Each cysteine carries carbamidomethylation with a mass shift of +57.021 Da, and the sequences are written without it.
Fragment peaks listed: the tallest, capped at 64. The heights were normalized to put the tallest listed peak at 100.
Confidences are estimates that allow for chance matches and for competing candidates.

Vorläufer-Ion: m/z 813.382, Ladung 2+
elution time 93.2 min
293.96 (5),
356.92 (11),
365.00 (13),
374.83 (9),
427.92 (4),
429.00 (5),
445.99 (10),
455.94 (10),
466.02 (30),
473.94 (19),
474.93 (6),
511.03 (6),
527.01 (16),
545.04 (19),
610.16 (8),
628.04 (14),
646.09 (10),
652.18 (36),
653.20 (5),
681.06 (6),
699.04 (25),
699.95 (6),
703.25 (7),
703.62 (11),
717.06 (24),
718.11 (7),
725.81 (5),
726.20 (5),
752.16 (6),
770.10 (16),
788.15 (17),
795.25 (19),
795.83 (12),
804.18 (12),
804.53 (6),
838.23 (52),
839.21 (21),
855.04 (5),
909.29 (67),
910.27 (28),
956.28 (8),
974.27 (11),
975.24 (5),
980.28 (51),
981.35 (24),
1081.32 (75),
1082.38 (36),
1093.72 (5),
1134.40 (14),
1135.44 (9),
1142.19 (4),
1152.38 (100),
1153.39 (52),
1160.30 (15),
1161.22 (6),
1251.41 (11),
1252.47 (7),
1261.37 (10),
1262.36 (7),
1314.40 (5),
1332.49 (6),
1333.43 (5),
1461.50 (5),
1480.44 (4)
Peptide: SDGDVATAAWWTAFK 0.99
Mods: none | Calculated mass: 1624.7522 Da | Matched intensity: 90% | Bond coverage: 10 of 14 | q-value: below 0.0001 | Neutral mass: 1624.749 Da | Order not fixed by the main ion series: S1-D4, F14-K15
Annotated peaks: 293.96 is y2; 365.00 is y3; 466.02 is y4; 652.18 is y5; 838.23 is y6; 909.29 is y7; 980.28 is y8; 1081.32 is y9; 1152.38 is y10; 1251.41 is y11; 374.83 is b4; 473.94 is b5; 545.04 is b6; 646.09 is b7; 717.06 is b8; 788.15 is b9; 974.27 is b10; 1160.30 is b11; 1261.37 is b12; 1332.49 is b13; 1134.40 is y10-H2O; 703.25 is y13-H2O^2; 356.92 is b4-H2O; 455.94 is b5-H2O; 527.01 is b6-H2O; 628.04 is b7-H2O; 699.04 is b8-H2O; 770.10 is b9-H2O; 956.28 is b10-H2O; 1142.19 is b11-H2O; 1314.40 is b13-H2O; 1461.50 is b14-H2O; 445.99 is a5; 804.18 is precursor-H2O^2; 474.93 is b5 13C; 653.20 is y5 13C; 699.95 is b8-H2O 13C; 718.11 is b8 13C; 839.21 is y6 13C; 910.27 is y7 13C; 975.24 is b10 13C; 981.35 is y8 13C; 1082.38 is y9 13C; 1135.44 is y10-H2O 13C; 1153.39 is y10 13C; 1161.22 is b11 13C; 1252.47 is y11 13C; 1262.36 is b12 13C; 1333.43 is b13 13C

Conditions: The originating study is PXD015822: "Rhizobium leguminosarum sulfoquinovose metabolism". Taxon: Rhizobium cf. leguminosarum. Conditions of this sample: material: whole cell lysate; treatment: sulfoquinovose. Proteolysis: trypsin. Precursors were fragmented using CID; instrument: LTQ Orbitrap Elite. Fragment m/z values are accurate only to about 0.5.